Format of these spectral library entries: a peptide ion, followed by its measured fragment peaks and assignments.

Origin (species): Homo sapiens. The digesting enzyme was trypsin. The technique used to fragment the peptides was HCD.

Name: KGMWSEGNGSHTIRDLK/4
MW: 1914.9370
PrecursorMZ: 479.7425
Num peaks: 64
101.072 14
102.055 37 imm(E)
104.053 9 imm(M)
110.072 23 imm(H)
120.081 15
129.103 100 y1-H2O
130.065 37
130.086 11 y1-NH3
136.076 17
141.066 7
143.118 21
147.113 24 y1
157.134 7
159.077 48
159.092 18 imm(W)
166.061 7
171.113 11
175.119 25
181.109 7
187.072 27
187.144 64
192.077 8
197.129 9
199.072 7
204.135 17
209.104 26
215.139 41
235.119 15
242.150 7
251.151 12
260.197 29 y2
316.114 9
317.164 8 b3
364.235 10
440.220 10
441.763 7 y7^2
458.525 11
495.243 12
495.737 18
498.760 11
503.242 10 b4
504.248 12
507.304 9
507.765 23
513.789 11 y9^2
547.287 15
556.292 55
560.792 16
570.813 9 y10^2
572.265 11 b5-H2O
590.277 10 b5
590.809 10 y11-NH3^2
599.321 39 y11^2
612.833 23
616.305 8
616.842 38
624.358 7
624.854 13
625.312 12
633.367 8
654.836 11 y12-H2O^2
663.843 9 y12^2
877.462 11
879.432 12
Match confidence: 0.99

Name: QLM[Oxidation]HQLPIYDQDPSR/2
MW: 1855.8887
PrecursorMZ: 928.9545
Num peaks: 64
102.157 4
102.254 4
107.506 4
110.071 11 imm(H)
119.732 4
144.115 4
158.341 4
181.689 4
201.731 5
212.306 4
214.155 5 a2
236.272 4
241.058 4
242.151 4 b2
275.293 4
283.818 5
314.434 3
332.144 4
333.686 4
350.272 4
359.205 70 y3
389.188 7 b3
395.393 4
413.160 4 int M[Oxidation]HQ
481.225 9
509.224 11 b4-NH3
526.244 16 b4
573.285 12
602.289 17 y5
637.287 16 b5-NH3
654.308 9 b5
667.746 5
672.360 5
686.373 9
703.401 7
717.335 9 y6
734.874 11 y12^2
750.377 13 b6-NH3
767.396 13 b6
808.389 12 y13^2
813.416 6
819.475 4
851.865 5
880.387 8 y7
886.416 5
887.944 31
888.446 53
896.954 26 precursor-CH4SO^2
897.470 15
919.949 25 precursor-H2O^2
920.447 71 precursor-NH3^2
999.609 5
1090.518 100 y9
1203.609 39 y10
1314.659 7 y11-NH3
1331.667 19 y11
1332.697 13
1468.721 17 y12
1469.763 8
1490.957 4
1498.731 8 b12
1586.364 5
1615.792 5 y13
1693.131 6
Match confidence: 0.99

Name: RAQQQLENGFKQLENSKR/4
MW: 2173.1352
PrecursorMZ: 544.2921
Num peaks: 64
101.072 21 imm(Q)
102.055 17 imm(E)
104.053 7
110.072 7
120.081 26 imm(F)
127.087 14
129.066 10
129.103 100
130.087 9
133.043 8
136.076 25
143.118 8
147.113 16
155.082 17
173.129 8
175.119 24 y1
215.140 7
228.146 10 b2
233.129 8
240.098 7
242.635 16 b4^2
251.148 20
260.197 8
272.172 12
298.151 7 b5-NH3^2
306.665 15 b5^2
356.204 20 b3
373.231 9
379.702 6
430.277 7
450.985 11
451.234 13
466.571 19
471.304 7
484.264 22 b4
485.580 6
501.292 6
501.789 8 y8^2
504.291 9 y4
533.605 8
537.635 11
540.036 11 precursor-NH3^4
540.286 13 precursor-NH3^4 iso1
569.294 38
595.298 7 b5-NH3
603.834 13 y10^2
612.322 35 b5
633.332 9 y5
650.826 21
651.328 22
652.342 9 y11-NH3^2
660.856 40 y11^2
699.349 9
716.370 11 y12-H2O^2
716.867 18 y12-NH3^2
725.372 28 y12^2
727.862 7
728.369 8
737.337 10
746.415 10 y6
758.393 12
781.919 19 y13^2
847.446 11
874.474 11 y7
Match confidence: 0.99

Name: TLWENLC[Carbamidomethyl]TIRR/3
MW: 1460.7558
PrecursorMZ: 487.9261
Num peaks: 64
101.071 8
102.055 1 imm(E)
112.087 3 imm(R-NH3)
120.081 3
129.102 2
130.065 3
132.081 3
141.102 1
142.123 3
143.118 6
147.113 1
157.133 2
159.092 20 imm(W)
169.134 1
170.060 6
171.149 4
175.119 11 y1
185.165 8
187.144 90 a2
200.139 2
207.113 5
213.160 4
214.156 1
215.139 10 b2
216.102 3
272.170 2
288.134 2 int WE-CO
299.103 1
300.172 1 int LW
316.129 4 int WE
378.275 3
394.269 3
409.737 2 y6^2
410.872 6
427.279 2 y3-NH3
430.169 2 int WEN
466.759 15 y7^2
470.276 1
470.358 2
522.275 4 y8-H2O^2
528.328 2 y4-NH3
531.279 24 y8^2
543.329 11
545.343 2
553.319 1
578.815 2
602.307 1
606.805 1
607.298 3
615.315 2 y9-H2O^2
615.808 6 y9-NH3^2
624.319 100 y9^2
666.403 2
680.861 6 y10^2
688.356 5 y5-NH3
705.378 2 y5
776.415 1
801.449 2
887.438 1
915.481 6 y7-NH3
932.509 1 y7
1044.528 3 y8-NH3
1073.522 5
1091.528 3
Match confidence: 0.99